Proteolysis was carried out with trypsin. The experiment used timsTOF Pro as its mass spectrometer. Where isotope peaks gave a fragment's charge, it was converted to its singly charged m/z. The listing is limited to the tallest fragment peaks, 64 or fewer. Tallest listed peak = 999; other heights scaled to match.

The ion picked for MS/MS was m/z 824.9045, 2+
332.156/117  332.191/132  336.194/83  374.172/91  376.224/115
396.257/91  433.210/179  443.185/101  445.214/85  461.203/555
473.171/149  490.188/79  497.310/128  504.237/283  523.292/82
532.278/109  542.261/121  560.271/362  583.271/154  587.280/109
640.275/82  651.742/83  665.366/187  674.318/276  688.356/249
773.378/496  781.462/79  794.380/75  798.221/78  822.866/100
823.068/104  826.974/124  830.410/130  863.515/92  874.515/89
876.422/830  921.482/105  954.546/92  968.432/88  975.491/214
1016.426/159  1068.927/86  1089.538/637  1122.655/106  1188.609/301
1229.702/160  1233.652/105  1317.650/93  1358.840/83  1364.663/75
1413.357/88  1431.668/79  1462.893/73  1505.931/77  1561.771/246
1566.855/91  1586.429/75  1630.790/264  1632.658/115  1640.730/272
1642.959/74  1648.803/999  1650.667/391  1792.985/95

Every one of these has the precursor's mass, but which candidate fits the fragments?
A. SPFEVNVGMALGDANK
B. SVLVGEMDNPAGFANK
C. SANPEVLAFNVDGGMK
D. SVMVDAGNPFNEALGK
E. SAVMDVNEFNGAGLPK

A, sequence SPFEVNVGMALGDANK.

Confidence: 0.99
Peak labels:
* 332.156 = b3
* 332.191 = y3
* 374.172 = int. PFE
* 433.210 = a4
* 443.185 = b4-H2O
* 461.203 = b4
* 504.237 = y5
* 532.278 = a5
* 542.261 = b5-H2O
* 560.271 = b5
* 587.280 = int. PFEVN
* 674.318 = b6
* 688.356 = y7
* 773.378 = b7
* 830.410 = b8
* 876.422 = y9
* 975.491 = y10
* 1089.538 = y11
* 1188.609 = y12
* 1317.650 = y13
* 1561.771 = y15
* 1648.803 = precursor